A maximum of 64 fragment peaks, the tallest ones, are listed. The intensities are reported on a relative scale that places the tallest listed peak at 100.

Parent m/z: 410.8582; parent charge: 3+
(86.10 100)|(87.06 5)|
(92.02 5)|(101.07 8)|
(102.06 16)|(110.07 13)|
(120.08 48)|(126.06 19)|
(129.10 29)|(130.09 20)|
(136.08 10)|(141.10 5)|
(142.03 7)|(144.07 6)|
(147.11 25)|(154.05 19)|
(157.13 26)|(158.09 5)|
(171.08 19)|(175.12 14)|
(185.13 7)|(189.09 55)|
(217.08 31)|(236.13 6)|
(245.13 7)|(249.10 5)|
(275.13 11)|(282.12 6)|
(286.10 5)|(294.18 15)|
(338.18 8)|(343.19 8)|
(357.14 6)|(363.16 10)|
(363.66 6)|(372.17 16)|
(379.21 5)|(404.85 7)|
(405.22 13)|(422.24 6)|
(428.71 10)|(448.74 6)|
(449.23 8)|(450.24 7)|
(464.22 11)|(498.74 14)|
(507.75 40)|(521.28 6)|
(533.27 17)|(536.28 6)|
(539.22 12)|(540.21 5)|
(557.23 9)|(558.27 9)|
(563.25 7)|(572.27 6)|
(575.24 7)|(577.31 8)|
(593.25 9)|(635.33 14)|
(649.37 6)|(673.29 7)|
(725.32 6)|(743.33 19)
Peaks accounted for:
ion	m/z
y1 +K	147.11
y2 +F	294.18
y3 +Q	422.24
y4 +E(+23.96)	575.24
y6 +PA	743.33
y6^2+	372.17
y7^2+ +I	428.71
y9^2+ +SA	507.75
y10^2+ +E	572.27
b2 +SE	217.08
y1-H2O	129.10
y1-NH3	130.09
y3-NH3	405.22
y4-H2O	557.23
y6-H2O	725.32
y6-H2O^2+	363.16
y6-NH3^2+	363.66
y9-H2O^2+	498.74
b3-H2O	286.10
b4-H2O	357.14
a2	189.09
prec-H2O^3+	404.85
internal AI-CO	157.13
internal AI	185.13
Imm-L/I	86.10
Imm-Q	101.07
Imm-E	102.06
Imm-F	120.08
Suggested sequence: SESAIPAEQFK with an aluminium ion in place of three protons (+23.958 Da) (unlocalised) - 90%

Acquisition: Experimental condition: method: data-dependent acquisition. Digested with trypsin. Fragmented using HCD.